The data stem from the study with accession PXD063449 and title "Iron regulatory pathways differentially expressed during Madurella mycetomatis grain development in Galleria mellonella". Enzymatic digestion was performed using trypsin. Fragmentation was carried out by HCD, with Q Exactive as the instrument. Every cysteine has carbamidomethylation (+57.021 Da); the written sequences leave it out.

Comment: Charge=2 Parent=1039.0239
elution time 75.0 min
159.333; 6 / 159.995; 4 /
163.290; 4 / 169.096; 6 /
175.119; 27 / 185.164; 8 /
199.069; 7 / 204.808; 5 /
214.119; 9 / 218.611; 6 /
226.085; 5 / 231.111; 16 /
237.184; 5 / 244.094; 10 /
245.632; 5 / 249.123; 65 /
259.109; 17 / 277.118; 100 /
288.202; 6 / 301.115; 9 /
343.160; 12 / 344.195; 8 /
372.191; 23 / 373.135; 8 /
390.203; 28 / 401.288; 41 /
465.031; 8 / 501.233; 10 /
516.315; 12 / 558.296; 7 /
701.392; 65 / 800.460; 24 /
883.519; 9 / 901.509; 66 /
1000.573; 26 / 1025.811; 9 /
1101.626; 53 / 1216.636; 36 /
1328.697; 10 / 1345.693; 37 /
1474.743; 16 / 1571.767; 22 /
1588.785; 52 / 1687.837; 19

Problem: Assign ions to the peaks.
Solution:
175.12  y1
214.12  internal VN
244.09  internal NE
249.12  a2
259.11  b2-H2O
277.12  b2
288.20  y2
301.12  internal GQD
343.16  internal VNE
372.19  b3-H2O
373.14  internal NEE
390.20  b3
401.29  y3
516.32  y4
701.39  y6
800.46  y7
901.51  y8
1000.57  y9
1101.63  y10
1216.64  y11
1345.69  y12
1474.74  y13
1571.77  y14-NH3
1588.79  y14
1687.84  y15

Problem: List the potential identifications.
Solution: EFLVNEEDTVTVGQDLLR
Match probability: 0.99
Close rivals: none

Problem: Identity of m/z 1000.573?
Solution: m/z 1000.573 is assigned as y9, that is, the last 9 residues (VTVGQDLLR), charge 1+.

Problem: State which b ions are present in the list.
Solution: b2 and b3.